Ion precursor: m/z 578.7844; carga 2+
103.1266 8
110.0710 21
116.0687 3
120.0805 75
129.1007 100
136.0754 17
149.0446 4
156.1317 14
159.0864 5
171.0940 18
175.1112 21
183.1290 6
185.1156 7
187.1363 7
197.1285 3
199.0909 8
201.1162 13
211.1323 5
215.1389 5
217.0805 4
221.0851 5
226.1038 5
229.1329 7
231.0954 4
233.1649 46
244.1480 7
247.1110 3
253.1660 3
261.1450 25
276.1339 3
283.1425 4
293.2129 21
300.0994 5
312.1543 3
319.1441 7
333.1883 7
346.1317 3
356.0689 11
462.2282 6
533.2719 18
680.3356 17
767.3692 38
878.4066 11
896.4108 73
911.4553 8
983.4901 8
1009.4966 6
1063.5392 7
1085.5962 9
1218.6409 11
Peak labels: 120.0805 Imm-F, 217.0805 internal ES, 233.1649 a2, 333.1883 y3, 462.2282 y4, 533.2719 y5, 680.3356 y6, 767.3692 y7, 878.4066 y8-H2O, 896.4108 y8, 1009.4966 y9
Ranked matches:
1) FLESFAEASR (prob. 0.99)
Monoisotopic mass: 1155.5560 Da
Explained intensity: 41%
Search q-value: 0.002
Measured neutral mass: 1155.554 Da
Residues whose order the peaks leave open: A8-R10

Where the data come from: The sample was digested using trypsin.